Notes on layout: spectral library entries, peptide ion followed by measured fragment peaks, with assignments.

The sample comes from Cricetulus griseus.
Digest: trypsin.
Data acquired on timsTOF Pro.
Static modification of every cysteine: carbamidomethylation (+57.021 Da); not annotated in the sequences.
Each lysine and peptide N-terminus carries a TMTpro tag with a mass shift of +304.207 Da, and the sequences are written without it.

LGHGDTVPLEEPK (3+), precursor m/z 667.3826
110.072,69[Imm-H]  122.073,4
148.054,4  159.093,4
161.089,7  168.084,6
173.078,8  176.088,6
183.149,12  195.089,8
251.249,66  255.250,64
257.254,72  259.261,83
261.270,100  265.282,100
287.146,4  295.178,4
333.176,10  357.094,5
361.222,6  365.150,4
418.295,10[b1]  420.236,4
430.256,4  434.233,19[b6-H2O++]
447.759,7  451.323,7[y1]
475.322,15[b2]  485.256,6
499.298,6  503.261,4
548.371,38[y2]  550.343,7
584.388,5[a3]  612.380,9[b3]
614.345,6  659.882,5
669.003,4  679.378,4
687.446,4  693.446,10
706.329,4  713.408,4
727.393,4  729.358,5
759.462,4  764.470,8
769.378,4  779.403,4
784.422,20[b5]  806.465,3[y4]
842.487,4  856.468,3
868.492,5  885.486,6[b6]
920.536,14  937.442,5
967.537,4  984.540,7[b7]
991.463,4  998.562,4
1016.587,7[y6]  1072.570,4
How sure: confident, 99%